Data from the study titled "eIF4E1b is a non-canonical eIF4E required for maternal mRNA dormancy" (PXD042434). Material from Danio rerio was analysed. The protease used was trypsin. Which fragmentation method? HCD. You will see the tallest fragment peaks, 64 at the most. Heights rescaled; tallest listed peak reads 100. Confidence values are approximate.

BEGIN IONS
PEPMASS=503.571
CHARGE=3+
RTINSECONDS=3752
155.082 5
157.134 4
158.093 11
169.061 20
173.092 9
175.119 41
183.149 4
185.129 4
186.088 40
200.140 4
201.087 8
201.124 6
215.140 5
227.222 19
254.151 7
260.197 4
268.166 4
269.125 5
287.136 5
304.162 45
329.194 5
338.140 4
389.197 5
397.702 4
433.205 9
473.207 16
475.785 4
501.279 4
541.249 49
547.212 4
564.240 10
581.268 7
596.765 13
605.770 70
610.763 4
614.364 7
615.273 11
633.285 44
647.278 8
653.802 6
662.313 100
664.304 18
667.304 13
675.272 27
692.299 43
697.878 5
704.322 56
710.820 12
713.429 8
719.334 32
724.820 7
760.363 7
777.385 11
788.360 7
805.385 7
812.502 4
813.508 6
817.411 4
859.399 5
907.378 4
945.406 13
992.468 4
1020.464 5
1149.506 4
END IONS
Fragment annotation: 175.12 [y1], 304.16 [y2], 433.21 [y3], 633.29 [y5], 704.32 [y6], 817.41 [y7], 605.77 [y10^2], 662.31 [y11^2], 719.33 [y12^2], 186.09 [b2], 564.24 [b5], 692.30 [b6], 805.39 [b7], 287.14 [y2-NH3], 615.27 [y5-H2O], 596.77 [y10-H2O^2], 653.80 [y11-NH3^2], 710.82 [y12-NH3^2], 169.06 [b2-NH3], 547.21 [b5-NH3], 675.27 [b6-NH3], 788.36 [b7-NH3], 859.40 [b8-NH3], 158.09 [a2], 664.30 [a6], 777.39 [a7], 157.13 [int. IA-CO], 173.09 [int. AE-CO], 185.13 [int. IA], 201.09 [int. AE]
First choice: ANLENQIAEAEER + a sodium ion in place of a proton (+21.982 Da) (site open) (90%)